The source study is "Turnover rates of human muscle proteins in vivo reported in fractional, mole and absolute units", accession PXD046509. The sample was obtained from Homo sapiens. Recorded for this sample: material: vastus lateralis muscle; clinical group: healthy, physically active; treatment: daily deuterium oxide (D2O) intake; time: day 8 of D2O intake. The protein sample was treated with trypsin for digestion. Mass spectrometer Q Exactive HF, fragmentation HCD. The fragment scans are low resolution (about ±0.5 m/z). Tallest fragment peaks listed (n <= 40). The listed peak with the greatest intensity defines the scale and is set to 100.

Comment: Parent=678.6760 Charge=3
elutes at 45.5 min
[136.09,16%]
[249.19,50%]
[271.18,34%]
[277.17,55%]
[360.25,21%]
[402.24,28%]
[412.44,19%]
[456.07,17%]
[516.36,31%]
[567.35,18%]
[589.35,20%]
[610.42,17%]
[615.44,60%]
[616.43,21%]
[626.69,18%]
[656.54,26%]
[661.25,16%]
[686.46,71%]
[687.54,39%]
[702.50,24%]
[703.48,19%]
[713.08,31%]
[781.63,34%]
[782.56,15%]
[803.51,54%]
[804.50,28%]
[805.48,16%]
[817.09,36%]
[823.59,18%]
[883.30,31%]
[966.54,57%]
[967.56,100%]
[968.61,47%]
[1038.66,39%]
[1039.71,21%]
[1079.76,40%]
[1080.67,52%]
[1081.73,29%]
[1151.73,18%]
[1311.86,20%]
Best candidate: [Carbamyl]-INMAHLC[Carbamidomethyl]IAGSHAVNGVAR (confidence 85%)
Modifications: carbamylation on the N-terminus and carbamidomethylation on C7
Monoisotopic mass: 2033.0047 Da
Share of listed intensity explained: 62%
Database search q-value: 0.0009
Residues the ladder does not order: M3-A4, N15-R19
What each peak is:
[136.09,16%] b_2++
[249.19,50%] n/a
[271.18,34%] b_2
[277.17,55%] n/a
[360.25,21%] n/a
[402.24,28%] b_3 or y_4
[412.44,19%] y_8++
[456.07,17%] y_9++
[516.36,31%] y_5
[567.35,18%] y_12-H2O++
[589.35,20%] n/a
[610.42,17%] b_5
[615.44,60%] y_6
[616.43,21%] y_6 isotope
[626.69,18%] y_18+++
[656.54,26%] y_13++
[661.25,16%] n/a
[686.46,71%] y_7
[687.54,39%] y_7 isotope
[702.50,24%] n/a
[703.48,19%] n/a
[713.08,31%] y_14++
[781.63,34%] y_15++
[782.56,15%] n/a
[803.51,54%] n/a
[804.50,28%] n/a
[805.48,16%] n/a
[817.09,36%] y_16++ or b_15++
[823.59,18%] y_8
[883.30,31%] b_7
[966.54,57%] n/a
[967.56,100%] y_10
[968.61,47%] y_10 isotope
[1038.66,39%] y_11
[1039.71,21%] y_11 isotope
[1079.76,40%] n/a
[1080.67,52%] n/a
[1081.73,29%] n/a
[1151.73,18%] y_12
[1311.86,20%] y_13